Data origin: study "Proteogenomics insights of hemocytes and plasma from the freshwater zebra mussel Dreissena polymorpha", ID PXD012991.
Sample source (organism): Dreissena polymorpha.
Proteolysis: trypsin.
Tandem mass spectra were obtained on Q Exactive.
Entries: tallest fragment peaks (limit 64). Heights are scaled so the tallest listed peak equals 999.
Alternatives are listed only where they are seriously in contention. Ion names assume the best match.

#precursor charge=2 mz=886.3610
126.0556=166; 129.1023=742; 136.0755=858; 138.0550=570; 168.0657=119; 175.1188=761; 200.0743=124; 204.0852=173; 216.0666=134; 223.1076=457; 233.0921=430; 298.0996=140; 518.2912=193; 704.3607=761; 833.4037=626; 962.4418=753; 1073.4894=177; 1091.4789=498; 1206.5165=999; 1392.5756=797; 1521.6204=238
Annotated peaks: imm. Y = 136.0755 | y1 = 175.1188 | a2 = 223.1076 | b2-H2O = 233.0921 | y4 = 518.2912 | y6 = 704.3607 | y7 = 833.4037 | y8 = 962.4418 | y9-H2O = 1073.4894 | y9 = 1091.4789 | y10 = 1206.5165 | y12 = 1392.5756 | y13 = 1521.6204
Peptide candidates:
1. YSEGEDEEEGETLER (99%)
Modified residues: none; Intensity explained: 78%; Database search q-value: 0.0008; Precursor neutral mass: 1770.707 Da; Order not fixed by the main ion series: Y1-S2, G4-E5, G10-E11, T12-E14